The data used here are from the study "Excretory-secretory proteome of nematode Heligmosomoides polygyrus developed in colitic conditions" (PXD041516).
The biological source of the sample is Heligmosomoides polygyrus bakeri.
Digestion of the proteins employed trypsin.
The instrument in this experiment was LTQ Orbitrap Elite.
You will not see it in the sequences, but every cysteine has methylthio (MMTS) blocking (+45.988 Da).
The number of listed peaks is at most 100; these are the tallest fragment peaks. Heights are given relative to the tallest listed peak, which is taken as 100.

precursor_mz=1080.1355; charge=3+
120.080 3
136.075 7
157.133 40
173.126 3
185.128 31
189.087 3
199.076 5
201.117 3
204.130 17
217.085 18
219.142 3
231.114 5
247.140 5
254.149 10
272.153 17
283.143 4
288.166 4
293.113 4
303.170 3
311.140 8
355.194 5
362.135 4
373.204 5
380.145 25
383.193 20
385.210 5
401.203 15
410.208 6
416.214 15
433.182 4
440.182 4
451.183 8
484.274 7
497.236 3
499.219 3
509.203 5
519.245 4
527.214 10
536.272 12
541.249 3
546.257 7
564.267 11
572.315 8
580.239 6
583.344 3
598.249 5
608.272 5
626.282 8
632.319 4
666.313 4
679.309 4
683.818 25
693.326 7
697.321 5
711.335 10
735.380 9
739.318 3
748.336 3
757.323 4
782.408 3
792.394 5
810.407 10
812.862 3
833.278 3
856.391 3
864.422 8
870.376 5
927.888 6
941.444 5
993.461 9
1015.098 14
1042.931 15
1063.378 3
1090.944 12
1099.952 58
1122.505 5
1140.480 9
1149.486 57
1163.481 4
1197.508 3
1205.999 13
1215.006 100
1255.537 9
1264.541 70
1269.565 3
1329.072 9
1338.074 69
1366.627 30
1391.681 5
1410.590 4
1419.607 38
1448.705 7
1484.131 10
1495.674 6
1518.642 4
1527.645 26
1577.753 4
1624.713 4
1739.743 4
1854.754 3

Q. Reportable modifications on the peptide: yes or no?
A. No, nothing to report.

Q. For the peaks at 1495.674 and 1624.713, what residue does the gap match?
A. The difference is 129.039, which corresponds to glutamate (E), residue mass 129.043.

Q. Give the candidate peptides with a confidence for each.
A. ALSEYFVMVNTEDDEEPFEEEYRPDGK
Match probability: 0.99

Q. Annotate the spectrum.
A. y4 = 416.214, y5 = 572.315, y6 = 735.380, y7 = 864.422, y8 = 993.461, y8^2+ = 497.236, y9 = 1122.505, y10 = 1269.565, y11 = 1366.627, y11^2+ = 683.818, y12 = 1495.674, y12^2+ = 748.336, y13 = 1624.713, y13^2+ = 812.862, y14 = 1739.743, y14^2+ = 870.376, y15 = 1854.754, y15^2+ = 927.888, y17^2+ = 1042.931, y18^2+ = 1099.952, y19^2+ = 1149.486, y20^2+ = 1215.006, y21^2+ = 1264.541, y22^2+ = 1338.074, y23^2+ = 1419.607, y24^2+ = 1484.131, y25^2+ = 1527.645, b2 = 185.128, b4 = 401.203, b5 = 564.267, b6 = 711.335, b7 = 810.407, b8 = 941.444, y10-H2O^2+ = 626.282, y18-H2O^2+ = 1090.944, y19-H2O^2+ = 1140.480, y20-H2O^2+ = 1205.999, y21-H2O^2+ = 1255.537, y22-H2O^2+ = 1329.072, y23-H2O^2+ = 1410.590, y25-H2O^2+ = 1518.642, b3-H2O = 254.149, b4-H2O = 383.193, b5-H2O = 546.257, b6-H2O = 693.326, b7-H2O = 792.394, a2 = 157.133, a5 = 536.272, a7 = 782.408, internal YF-CO = 283.143, internal EY = 293.113, internal YF = 311.140, internal SEY-H2O = 362.135, internal SEY = 380.145, internal YFV = 410.208, internal EYF = 440.182, internal SEYF = 527.214, internal YFVM = 541.249, imm F = 120.080, imm Y = 136.075

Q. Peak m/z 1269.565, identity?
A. m/z 1269.565 is y10: the last 10 residues (FEEEYRPDGK), charge 1+.

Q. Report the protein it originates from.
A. Thioredoxin domain-containing protein (HPBE_LOCUS20885, A0A183GEU8), residues 93 to 119.

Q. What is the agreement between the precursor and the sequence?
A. A theoretical m/z of 1080.1397 puts the error at -3.9 ppm.